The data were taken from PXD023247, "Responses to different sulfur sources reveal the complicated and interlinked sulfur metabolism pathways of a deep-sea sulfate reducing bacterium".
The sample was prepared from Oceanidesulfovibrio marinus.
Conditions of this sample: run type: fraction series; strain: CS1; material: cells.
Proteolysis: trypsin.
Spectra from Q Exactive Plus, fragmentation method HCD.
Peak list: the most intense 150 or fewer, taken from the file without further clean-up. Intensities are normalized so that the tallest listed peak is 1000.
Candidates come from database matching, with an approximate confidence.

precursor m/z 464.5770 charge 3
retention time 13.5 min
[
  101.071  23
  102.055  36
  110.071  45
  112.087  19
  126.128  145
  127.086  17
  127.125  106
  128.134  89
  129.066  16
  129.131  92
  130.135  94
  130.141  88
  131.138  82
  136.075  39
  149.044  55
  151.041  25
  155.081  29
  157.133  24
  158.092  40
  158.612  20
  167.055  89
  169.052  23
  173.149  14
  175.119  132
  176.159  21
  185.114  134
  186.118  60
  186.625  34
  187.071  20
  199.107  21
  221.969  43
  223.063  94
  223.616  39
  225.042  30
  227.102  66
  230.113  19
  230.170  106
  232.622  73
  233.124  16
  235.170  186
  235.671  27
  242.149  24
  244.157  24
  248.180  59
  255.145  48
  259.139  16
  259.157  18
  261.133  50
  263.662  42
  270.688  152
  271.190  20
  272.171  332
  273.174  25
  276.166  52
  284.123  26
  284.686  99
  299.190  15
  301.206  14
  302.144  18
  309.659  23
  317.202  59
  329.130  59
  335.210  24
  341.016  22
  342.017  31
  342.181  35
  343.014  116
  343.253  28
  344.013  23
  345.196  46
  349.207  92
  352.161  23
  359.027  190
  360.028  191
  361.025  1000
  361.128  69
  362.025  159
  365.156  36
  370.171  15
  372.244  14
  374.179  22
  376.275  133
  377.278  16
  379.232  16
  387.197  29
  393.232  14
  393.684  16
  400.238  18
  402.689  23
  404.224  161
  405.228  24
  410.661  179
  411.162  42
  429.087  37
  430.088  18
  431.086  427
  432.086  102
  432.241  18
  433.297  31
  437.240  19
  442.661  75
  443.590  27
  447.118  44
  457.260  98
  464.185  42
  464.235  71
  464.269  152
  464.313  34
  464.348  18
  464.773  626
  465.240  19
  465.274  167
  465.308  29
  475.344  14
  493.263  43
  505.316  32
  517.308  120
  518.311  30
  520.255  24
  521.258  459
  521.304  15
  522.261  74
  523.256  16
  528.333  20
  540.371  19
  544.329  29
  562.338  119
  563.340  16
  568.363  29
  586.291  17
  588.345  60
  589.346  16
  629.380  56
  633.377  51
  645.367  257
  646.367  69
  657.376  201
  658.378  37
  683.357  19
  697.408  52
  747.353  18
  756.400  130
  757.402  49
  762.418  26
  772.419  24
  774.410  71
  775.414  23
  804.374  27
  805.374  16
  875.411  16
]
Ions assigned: 175.119 y1 +R, 276.166 y2 +T, 404.224 y3 +Q, 517.308 y4 +I, 259.157 y4^2, 588.345 y5 +A, 645.367 y6 +G, 774.410 y7 +E, 317.202 b1 +[TMT6plex]-S, 521.258 b3 +M[Oxidation]G, 747.353 b5 +PE, 804.374 b6 +G, 875.411 b7 +A, 158.092 y1-NH3, 259.139 y2-NH3, 387.197 y3-NH3, 756.400 y7-H2O, 400.238 b2-CH4SO, 457.260 b3-CH4SO, 683.357 b5-CH4SO, 493.263 a3, 242.149 GAI internal, 284.123 GPE internal, 101.071 imm. Q, 102.055 imm. E, 112.087 imm. R-NH3, 230.170 whole tag, 126.128 reporter ion, 127.125 reporter ion, 128.134 reporter ion, 129.131 reporter ion, 130.135 reporter ion, 130.141 reporter ion, 131.138 reporter ion, 405.228 y3 M+1, 518.311 y4 M+1, 522.261 b3 M+1, 589.346 y5 M+1, 646.367 y6 M+1, 757.402 y7-H2O M+1, 775.414 y7 M+1, 805.374 b6 M+1
Best candidate: [TMT6plex]-SM[Oxidation]GPEGAIQTR
Probability correct: 99%
PTMs: a TMT 6/10/11-plex tag on the N-terminus and oxidation on M2 | Elemental formula: C54[13C]4H99N16[15N]O20S | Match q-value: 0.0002 | Residues the ladder does not order: M2-G3